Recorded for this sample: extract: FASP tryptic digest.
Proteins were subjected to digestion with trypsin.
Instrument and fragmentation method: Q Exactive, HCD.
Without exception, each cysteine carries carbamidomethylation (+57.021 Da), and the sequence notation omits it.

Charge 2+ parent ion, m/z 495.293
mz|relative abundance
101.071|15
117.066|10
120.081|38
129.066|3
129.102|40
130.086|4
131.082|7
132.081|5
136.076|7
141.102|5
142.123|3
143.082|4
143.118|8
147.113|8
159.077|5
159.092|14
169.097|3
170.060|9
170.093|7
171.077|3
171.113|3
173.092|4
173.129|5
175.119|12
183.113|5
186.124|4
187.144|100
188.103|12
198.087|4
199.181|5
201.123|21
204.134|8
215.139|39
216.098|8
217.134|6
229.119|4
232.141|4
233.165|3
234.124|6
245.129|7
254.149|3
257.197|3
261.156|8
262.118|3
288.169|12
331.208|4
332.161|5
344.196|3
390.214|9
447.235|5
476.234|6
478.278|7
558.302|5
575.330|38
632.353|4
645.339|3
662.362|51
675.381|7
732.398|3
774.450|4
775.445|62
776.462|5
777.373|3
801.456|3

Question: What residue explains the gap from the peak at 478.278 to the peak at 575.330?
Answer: The step is 97.052; proline (P) has residue mass 97.053 and matches it.

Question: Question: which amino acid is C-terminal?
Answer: That is arginine (R).

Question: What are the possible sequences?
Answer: TLISPFVGR [99%]

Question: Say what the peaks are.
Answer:
a2: 187.144
y7: 775.445
y6: 662.362
b2: 215.139
y5: 575.330
Imm-F: 120.081
IS internal: 201.123
y5^2: 288.169
y1: 175.119
PF internal: 245.129
y4: 478.278
PF-28 internal: 217.134
IS-28 internal: 173.129
SPF internal: 332.161
y5-17: 558.302
IS-18 internal: 183.113
y3: 331.208
y2: 232.141
PFV internal: 344.196
y6-17: 645.339

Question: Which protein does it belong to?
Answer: Transaldolase (TALDO1, P37837, Homo sapiens), residues 184 to 192.

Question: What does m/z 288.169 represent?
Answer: m/z 288.169 = y5^2; the last 5 residues (PFVGR), charge 2+.

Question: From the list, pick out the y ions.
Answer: y1, y2, y3, y4, y5, y6 and y7.